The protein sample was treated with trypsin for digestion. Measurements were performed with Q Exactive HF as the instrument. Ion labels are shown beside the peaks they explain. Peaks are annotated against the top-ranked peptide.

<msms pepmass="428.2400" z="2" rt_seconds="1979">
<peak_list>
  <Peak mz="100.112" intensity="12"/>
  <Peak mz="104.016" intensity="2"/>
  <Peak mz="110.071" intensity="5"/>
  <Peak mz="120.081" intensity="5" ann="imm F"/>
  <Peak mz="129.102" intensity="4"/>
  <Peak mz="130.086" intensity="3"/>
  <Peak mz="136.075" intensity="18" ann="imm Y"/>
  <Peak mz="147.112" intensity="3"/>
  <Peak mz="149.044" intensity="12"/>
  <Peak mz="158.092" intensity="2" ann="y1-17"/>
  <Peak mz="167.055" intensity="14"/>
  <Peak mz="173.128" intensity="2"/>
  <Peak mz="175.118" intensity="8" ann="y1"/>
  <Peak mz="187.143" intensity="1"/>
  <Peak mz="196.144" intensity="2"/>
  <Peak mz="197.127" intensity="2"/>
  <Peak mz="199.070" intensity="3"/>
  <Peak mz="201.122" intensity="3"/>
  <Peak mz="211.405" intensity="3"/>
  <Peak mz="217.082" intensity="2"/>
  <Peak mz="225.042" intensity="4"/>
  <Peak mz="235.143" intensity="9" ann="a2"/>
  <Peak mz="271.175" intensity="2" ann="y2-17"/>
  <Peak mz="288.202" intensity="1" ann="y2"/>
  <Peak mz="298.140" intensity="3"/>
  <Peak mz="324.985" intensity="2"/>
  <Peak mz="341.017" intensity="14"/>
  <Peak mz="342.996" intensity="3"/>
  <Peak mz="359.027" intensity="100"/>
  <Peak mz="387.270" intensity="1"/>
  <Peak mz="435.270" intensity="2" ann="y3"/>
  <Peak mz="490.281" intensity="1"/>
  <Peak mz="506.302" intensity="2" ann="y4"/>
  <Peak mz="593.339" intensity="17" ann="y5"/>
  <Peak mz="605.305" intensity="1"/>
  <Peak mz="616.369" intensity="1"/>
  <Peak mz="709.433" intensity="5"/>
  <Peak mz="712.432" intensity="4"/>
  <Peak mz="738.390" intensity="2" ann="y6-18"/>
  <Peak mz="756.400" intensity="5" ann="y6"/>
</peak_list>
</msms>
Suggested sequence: VYSAFIR, 99%
Modified residues: none
Formula: C41H62N10O10
Monoisotopic mass: 854.4650 Da
Matched intensity: 25%
Backbone bonds with an ion: 6 of 6
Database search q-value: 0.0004
Residues the ladder does not order: none